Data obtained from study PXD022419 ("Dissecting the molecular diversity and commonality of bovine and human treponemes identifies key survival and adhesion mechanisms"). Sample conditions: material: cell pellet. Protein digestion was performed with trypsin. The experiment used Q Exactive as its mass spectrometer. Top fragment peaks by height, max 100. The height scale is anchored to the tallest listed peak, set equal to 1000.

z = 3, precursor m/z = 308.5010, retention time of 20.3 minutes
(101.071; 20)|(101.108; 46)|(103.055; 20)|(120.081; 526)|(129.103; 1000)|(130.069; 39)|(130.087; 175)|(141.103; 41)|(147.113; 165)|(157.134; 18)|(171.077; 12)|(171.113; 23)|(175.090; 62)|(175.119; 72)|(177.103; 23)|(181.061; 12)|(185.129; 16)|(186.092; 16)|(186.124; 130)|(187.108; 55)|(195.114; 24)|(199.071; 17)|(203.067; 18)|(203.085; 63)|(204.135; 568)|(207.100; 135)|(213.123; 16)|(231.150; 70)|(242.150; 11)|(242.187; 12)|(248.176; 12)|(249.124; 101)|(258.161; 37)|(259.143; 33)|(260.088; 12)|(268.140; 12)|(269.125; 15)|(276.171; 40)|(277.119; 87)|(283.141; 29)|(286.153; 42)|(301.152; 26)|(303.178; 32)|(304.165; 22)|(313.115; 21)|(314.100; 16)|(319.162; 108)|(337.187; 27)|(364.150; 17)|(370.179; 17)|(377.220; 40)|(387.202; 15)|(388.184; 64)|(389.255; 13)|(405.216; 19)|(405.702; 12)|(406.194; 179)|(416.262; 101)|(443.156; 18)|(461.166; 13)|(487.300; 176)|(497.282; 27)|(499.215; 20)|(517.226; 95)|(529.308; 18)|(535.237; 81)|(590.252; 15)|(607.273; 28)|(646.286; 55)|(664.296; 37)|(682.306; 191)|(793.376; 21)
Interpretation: IKFESDGK
Estimated confidence: secure, 99%
Formula: C41H66N10O14; Calculated mass: 922.4760 Da; Mass error: +5.6 ppm; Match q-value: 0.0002; Observed mass: 922.481 Da
Peak assignments: 101.108 [Imm-K] | 120.081 [Imm-F] | 129.103 [y1-18] | 130.087 [y1-17] | 147.113 [y1] | 186.124 [b3-18^2] | 187.108 [y2-17] | 203.067 [int. SD] | 204.135 [y2] | 242.187 [b2] | 248.176 [int. KF-28] | 249.124 [int. FE-28] | 260.088 [int. SDG] | 276.171 [int. KF] | 277.119 [int. FE] | 301.152 [y3-18] | 319.162 [y3] | 364.150 [int. FES] | 387.202 [int. KFE-18] | 388.184 [y4-18] | 389.255 [b3] | 405.216 [int. KFE] | 405.702 [y7^2] | 406.194 [y4] | 517.226 [y5-18] | 535.237 [y5] | 664.296 [y6-18] | 682.306 [y6] | 793.376 [y7-17]